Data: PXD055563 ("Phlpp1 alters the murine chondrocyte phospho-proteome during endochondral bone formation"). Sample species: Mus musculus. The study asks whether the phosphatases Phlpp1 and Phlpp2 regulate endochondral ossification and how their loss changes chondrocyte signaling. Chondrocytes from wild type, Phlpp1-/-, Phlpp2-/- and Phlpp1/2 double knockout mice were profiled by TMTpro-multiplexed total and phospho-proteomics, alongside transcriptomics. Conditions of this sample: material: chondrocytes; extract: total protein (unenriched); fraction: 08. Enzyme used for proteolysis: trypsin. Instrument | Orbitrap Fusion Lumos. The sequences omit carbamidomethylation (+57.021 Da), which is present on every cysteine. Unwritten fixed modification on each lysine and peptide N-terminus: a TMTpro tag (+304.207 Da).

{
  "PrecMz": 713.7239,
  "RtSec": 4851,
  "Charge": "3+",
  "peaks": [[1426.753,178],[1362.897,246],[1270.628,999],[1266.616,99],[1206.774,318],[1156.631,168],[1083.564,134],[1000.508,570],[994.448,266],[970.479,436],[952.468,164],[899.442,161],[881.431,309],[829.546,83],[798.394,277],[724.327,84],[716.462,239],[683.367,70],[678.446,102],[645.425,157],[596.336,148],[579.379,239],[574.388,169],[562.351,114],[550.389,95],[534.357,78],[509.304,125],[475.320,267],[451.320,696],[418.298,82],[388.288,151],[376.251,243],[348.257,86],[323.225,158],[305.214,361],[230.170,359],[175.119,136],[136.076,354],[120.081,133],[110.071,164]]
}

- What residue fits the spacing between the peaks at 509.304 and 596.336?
  A gap of 87.032 fits serine (S), residue mass 87.032.

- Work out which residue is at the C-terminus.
  K = lysine.

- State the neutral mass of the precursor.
  The m/z less the proton mass (1.00728), all multiplied by 3, is 2138.150 Da.

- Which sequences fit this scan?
  GFSSDTALYSQVQK [0.99]

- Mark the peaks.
  451.320: y1+, 579.379: y2+, 678.446: y3+, 509.304: b2+, 596.336: b3+, 683.367: b4+, 798.394: b5+, 899.442: b6+, 970.479: b7+, 1083.564: b8+, 562.351: y2-NH3+, 881.431: b6-H2O+, 952.468: b7-H2O+, 120.081: imm. F, 136.076: imm. Y, 305.214: cleaved tag

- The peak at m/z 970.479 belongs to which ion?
  m/z 970.479, ion b7+, the first 7 residues (GFSSDTA), charge 1+.